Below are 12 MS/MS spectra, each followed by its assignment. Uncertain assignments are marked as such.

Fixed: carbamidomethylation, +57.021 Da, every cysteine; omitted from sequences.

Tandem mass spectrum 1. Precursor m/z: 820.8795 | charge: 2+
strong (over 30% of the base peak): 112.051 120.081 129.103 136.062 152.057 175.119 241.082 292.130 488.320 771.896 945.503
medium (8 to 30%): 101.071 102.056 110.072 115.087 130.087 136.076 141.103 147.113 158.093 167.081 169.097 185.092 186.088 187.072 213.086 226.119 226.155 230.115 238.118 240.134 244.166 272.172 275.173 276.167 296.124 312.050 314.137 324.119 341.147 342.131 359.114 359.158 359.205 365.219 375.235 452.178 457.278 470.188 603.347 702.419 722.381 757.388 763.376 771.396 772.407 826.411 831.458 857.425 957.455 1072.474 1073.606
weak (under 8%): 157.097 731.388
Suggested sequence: [Acetyl]-T[Phospho]DTQKNEVDLVTR
ID confidence: 0.55
Lower-ranked matches: [Acetyl]-TDT[Phospho]QKNEVDLVTR (prob. 0.45)
The site of the modification is ambiguous.
Fragment ions under the best match: y1 at 175.119, y2 at 276.167, y3 at 375.235, y4 at 488.320, y5 at 603.347, y6 at 702.419, y7 at 831.458, y8 at 945.503, y9 at 1073.606, y1-17 at 158.093, b2-98 at 241.082, b3-98 at 342.131, b4-98 at 470.188, p-98^2+ at 771.896, immonium Q at 101.071, immonium E at 102.056

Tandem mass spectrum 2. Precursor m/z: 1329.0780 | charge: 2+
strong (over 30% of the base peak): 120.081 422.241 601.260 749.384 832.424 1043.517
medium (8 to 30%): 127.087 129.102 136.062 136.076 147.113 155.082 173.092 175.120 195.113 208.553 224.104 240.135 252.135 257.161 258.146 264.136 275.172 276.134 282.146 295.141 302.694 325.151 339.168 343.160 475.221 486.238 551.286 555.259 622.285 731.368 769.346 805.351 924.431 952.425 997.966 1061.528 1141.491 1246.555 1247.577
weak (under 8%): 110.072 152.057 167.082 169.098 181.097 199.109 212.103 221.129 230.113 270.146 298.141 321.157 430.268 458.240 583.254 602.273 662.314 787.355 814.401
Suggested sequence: ATSTFGPPSGFDFGFPNT[Phospho]PTEFQK
ID confidence: 0.90
Fragment ions: y1 at 147.113, y2 at 275.172, y3 at 422.241, y4 at 551.286, y6 at 749.384, y9 at 1141.491, b2 at 173.092, b7 at 662.314, y1-18 at 129.102, y2-18 at 257.161, y2-17 at 258.146, y6-18 at 731.368, y7-98 at 832.424, y9-98 at 1043.517, y18-98^2+ at 997.966, b2-18 at 155.082, b4-18 at 343.160, int(PT-18) at 181.097, int(PP) at 195.113, int(PT) at 199.109, int(PN) at 212.103, int(GPP) at 252.135, int(PPS-18) at 264.136, int(FQ) at 276.134, int(PPS) at 282.146, int(GPPS) at 339.168, int(PTEF) at 475.221, int(PPSGF) at 486.238, int(PPSGFD) at 601.260, immonium F at 120.081

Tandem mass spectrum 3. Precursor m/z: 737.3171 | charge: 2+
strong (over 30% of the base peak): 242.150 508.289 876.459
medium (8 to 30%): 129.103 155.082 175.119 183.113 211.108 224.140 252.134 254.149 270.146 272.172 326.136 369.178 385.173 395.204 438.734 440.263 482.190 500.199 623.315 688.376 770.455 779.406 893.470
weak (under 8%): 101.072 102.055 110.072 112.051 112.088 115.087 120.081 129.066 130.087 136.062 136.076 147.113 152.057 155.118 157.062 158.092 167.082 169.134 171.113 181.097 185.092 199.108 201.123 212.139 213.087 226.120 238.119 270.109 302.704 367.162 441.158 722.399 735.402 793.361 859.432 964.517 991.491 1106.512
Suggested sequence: SS[Phospho]LDDPGVDIGYR
ID confidence: 0.65
Lower-ranked matches: S[Phospho]SLDDPGVDIGYR (prob. 0.35)
The site of the modification is ambiguous.
Fragment ions under the best match: y1 at 175.119, y3 at 395.204, y4 at 508.289, y5 at 623.315, y7 at 779.406, y8 at 876.459, y8^2+ at 438.734, y9 at 991.491, y10 at 1106.512, y1-17 at 158.092, y8-17 at 859.432, b2-98 at 157.062, b3-98 at 270.146, b4-98 at 385.173, b5-98 at 500.199, int(PG) at 155.082, int(IG) at 171.113, int(DP-28) at 185.092, int(DP) at 213.087, int(PGV) at 254.149, int(DPG) at 270.109, int(DPGV) at 369.178, immonium R-17 at 112.088, immonium Y at 136.076

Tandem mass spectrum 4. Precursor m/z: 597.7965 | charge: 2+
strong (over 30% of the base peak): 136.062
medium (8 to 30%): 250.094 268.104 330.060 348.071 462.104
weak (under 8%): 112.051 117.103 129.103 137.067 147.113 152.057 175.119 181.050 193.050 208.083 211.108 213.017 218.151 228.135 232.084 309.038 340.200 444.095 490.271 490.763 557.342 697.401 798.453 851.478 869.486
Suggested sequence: VQATAS[Phospho]PNKAK
ID confidence: 0.80
Lower-ranked matches: VQAT[Phospho]ASPNKAK (prob. 0.10)
The site of the modification is ambiguous.
Fragment ions under the best match: y1 at 147.113, y2 at 218.151, y5 at 557.342, b2 at 228.135, y1-18 at 129.103, y7-98 at 697.401, y8-98 at 798.453, y9-98 at 869.486, b2-17 at 211.108

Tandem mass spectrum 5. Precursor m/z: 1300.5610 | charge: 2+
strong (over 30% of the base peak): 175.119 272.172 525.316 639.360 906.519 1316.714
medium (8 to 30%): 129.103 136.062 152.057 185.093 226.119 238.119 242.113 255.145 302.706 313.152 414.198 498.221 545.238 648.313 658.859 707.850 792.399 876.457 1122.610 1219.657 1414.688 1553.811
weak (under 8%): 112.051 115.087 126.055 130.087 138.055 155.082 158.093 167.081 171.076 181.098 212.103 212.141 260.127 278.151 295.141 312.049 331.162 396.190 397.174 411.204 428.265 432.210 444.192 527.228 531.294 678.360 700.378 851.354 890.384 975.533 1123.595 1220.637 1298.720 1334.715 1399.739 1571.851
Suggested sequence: TSAATMSSNPGT[Phospho]PPFS[Phospho]PGLNPGVPR
ID confidence: 0.50
Lower-ranked matches: TSAATMSS[Phospho]NPGTPPFS[Phospho]PGLNPGVPR (prob. 0.25); TSAATMS[Phospho]SNPGTPPFS[Phospho]PGLNPGVPR (prob. 0.25)
The site of the modification is ambiguous.
Fragment ions under the best match: y1 at 175.119, y2 at 272.172, y4 at 428.265, y5 at 525.316, y6 at 639.360, y9 at 906.519, y13 at 1414.688, y13^2+ at 707.850, b3 at 260.127, b4 at 331.162, b5 at 432.210, b9 at 851.354, y1-17 at 158.093, y2-17 at 255.145, y10-98 at 975.533, y11-98 at 1122.610, y12-98 at 1219.657, y13-98 at 1316.714, y13-98^2+ at 658.859, b2-18 at 171.076, b3-18 at 242.113, b4-18 at 313.152, b5-18 at 414.198, b6-18 at 545.238, int(PG) at 155.082, int(NP) at 212.103

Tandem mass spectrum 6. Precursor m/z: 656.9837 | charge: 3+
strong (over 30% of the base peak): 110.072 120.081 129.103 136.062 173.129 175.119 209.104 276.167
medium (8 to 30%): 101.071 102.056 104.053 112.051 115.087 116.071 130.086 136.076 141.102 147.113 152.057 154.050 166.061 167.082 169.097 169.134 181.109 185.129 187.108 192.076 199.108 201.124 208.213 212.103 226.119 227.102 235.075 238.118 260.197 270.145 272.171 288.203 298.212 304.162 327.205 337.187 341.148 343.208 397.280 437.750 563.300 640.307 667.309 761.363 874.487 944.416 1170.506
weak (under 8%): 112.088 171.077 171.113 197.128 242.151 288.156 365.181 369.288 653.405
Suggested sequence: APS[Phospho]VSVIQVDKMDKDTR
ID confidence: 0.55
Lower-ranked matches: APSVS[Phospho]VIQVDKMDKDTR (prob. 0.20)
The site of the modification is ambiguous.
Fragment ions under the best match: y1 at 175.119, y2 at 276.167, b2 at 169.097, b3-98 at 238.118, b4-98 at 337.187, a2 at 141.102, immonium Q at 101.071, immonium M at 104.053, immonium R-17 at 112.088

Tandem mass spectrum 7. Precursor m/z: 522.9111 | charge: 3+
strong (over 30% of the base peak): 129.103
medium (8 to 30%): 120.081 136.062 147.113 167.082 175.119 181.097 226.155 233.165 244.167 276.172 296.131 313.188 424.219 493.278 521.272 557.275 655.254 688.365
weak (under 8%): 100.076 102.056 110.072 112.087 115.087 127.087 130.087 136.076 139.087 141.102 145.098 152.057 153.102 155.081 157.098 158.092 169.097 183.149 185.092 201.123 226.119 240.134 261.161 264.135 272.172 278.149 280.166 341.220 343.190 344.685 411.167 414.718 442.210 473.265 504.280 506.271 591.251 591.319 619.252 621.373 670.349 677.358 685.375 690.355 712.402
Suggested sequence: KES[Phospho]PPPYPSVTER
ID confidence: 0.95
Lower-ranked matches: KESPPPY[Phospho]PSVTER (prob. 0.05)
The site of the modification is ambiguous.
Fragment ions under the best match: y1 at 175.119, y4 at 504.280, y5 at 591.319, y6 at 688.365, y6^2+ at 344.685, b5 at 619.252, y1-17 at 158.092, y6-18 at 670.349, b2-18 at 240.134, b4-98 at 424.219, b5-98 at 521.272, immonium E at 102.056, immonium R-17 at 112.087, immonium Y at 136.076

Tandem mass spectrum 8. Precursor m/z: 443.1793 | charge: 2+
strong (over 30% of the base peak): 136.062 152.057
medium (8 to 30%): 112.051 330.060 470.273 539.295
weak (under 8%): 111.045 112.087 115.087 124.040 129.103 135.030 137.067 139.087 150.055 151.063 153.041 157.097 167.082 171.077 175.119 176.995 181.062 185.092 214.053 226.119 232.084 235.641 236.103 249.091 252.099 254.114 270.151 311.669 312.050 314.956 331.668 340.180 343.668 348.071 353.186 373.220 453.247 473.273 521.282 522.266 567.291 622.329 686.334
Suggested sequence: TM[Oxidation]S[Phospho]PPTR
ID confidence: 0.99
Fragment ions: y1 at 175.119, y3 at 373.220, y4 at 470.273, y4^2+ at 235.641, b2 at 249.091, y4-17 at 453.247, y5-98 at 539.295, y5-98^2+ at 270.151, y6-98 at 686.334, y6-98^2+ at 343.668, b2-64 at 185.092, immonium R-17 at 112.087

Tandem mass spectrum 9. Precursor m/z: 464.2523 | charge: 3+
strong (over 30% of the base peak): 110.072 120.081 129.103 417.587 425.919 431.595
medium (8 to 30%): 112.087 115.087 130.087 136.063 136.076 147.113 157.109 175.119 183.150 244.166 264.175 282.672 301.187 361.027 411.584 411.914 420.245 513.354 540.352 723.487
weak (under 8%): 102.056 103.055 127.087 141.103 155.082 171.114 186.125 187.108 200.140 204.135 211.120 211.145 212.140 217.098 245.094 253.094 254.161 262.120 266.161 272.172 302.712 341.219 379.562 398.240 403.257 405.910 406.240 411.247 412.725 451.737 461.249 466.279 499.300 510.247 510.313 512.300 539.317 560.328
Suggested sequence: RITRPAS[Phospho]TRPR
ID confidence: 0.55
Lower-ranked matches: RITRPAST[Phospho]RPR (prob. 0.35)
The site of the modification is ambiguous.
Fragment ions under the best match: y1 at 175.119, y2 at 272.172, b3^2+ at 186.125, b4^2+ at 264.175, y1-18 at 157.109, y2-18 at 254.161, y3-17 at 411.247, y4-17 at 512.300, b2-17^2+ at 127.087, b4-17 at 510.313, p-98^3+ at 431.595, immonium R-17 at 112.087

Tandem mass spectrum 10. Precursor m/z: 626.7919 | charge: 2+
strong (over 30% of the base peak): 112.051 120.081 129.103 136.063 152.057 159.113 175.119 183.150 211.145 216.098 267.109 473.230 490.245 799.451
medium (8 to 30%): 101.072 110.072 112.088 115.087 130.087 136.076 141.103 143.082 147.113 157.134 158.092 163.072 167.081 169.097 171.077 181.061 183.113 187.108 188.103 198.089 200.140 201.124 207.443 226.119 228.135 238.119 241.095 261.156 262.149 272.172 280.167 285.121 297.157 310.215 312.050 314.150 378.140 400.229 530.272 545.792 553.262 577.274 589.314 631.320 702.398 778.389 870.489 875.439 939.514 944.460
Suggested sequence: NTS[Phospho]APLVPMSR
ID confidence: 0.98
Fragment ions: y1 at 175.119, y2 at 262.149, y4 at 490.245, y5 at 589.314, y6 at 702.398, y7 at 799.451, y7^2+ at 400.229, y8 at 870.489, b2 at 216.098, y1-17 at 158.092, y9-98 at 939.514, b2-18 at 198.089, b3-98 at 285.121, a2 at 188.103, int(PLV) at 310.215, immonium R-17 at 112.088

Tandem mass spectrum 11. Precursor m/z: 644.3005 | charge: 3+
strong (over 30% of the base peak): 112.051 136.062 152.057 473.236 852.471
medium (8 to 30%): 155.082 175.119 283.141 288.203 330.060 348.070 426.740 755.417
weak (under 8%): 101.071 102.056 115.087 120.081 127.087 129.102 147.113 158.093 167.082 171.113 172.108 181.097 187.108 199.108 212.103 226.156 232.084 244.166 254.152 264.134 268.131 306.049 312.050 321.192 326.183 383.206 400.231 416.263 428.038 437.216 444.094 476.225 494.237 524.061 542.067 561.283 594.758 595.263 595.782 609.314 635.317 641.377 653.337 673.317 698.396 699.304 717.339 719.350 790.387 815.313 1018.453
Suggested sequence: AS[Phospho]LSM[Oxidation]GPGPGQPGGPQQIR
ID confidence: 0.70
Lower-ranked matches: ASLS[Phospho]M[Oxidation]GPGPGQPGGPQQIR (prob. 0.25)
The site of the modification is ambiguous.
Fragment ions under the best match: y1 at 175.119, y2 at 288.203, y3 at 416.263, y5 at 641.377, y5^2+ at 321.192, y6 at 698.396, y7 at 755.417, y8 at 852.471, y8^2+ at 426.740, y16^2+ at 790.387, y1-17 at 158.093, b3-98 at 254.152, int(GPG) at 212.103, int(PGQ) at 283.141, int(PGPGQ) at 437.216, int(PGQPGG) at 494.237, immonium Q at 101.071

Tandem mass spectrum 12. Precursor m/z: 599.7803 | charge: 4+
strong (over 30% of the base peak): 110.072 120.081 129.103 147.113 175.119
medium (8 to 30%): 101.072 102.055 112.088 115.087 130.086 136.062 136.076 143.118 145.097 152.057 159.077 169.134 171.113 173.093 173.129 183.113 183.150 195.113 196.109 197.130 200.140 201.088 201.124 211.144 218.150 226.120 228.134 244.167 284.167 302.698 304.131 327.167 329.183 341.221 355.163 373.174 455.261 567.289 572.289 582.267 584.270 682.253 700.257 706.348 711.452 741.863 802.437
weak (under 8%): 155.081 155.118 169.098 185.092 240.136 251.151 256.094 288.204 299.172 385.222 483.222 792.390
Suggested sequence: KTTS[Phospho]DSLTAEDDHLKQQAEAK
ID confidence: 0.35
Lower-ranked matches: KT[Phospho]TSDSLTAEDDHLKQQAEAK (prob. 0.20); KTTSDS[Phospho]LTAEDDHLKQQAEAK (prob. 0.15); KTT[Phospho]SDSLTAEDDHLKQQAEAK (prob. 0.15)
The site of the modification is ambiguous.
Fragment ions under the best match: y1 at 147.113, y2 at 218.150, y7 at 802.437, y12^2+ at 706.348, y13^2+ at 741.863, y14^2+ at 792.390, b6 at 700.257, y1-18 at 129.103, y1-17 at 130.086, y2-18 at 200.140, y2-17 at 201.124, y3-18 at 329.183, b6-18 at 682.253, int(KQQ) at 385.222, immonium Q at 101.072, immonium E at 102.055, immonium H at 110.072

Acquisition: The sample was sourced from Neurospora crassa. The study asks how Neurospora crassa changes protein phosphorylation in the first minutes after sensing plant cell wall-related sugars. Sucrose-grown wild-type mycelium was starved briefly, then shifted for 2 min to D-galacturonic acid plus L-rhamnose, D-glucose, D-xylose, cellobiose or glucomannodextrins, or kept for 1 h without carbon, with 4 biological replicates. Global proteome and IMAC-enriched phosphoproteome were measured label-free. Enzyme used for proteolysis: trypsin. Instrument: Q Exactive.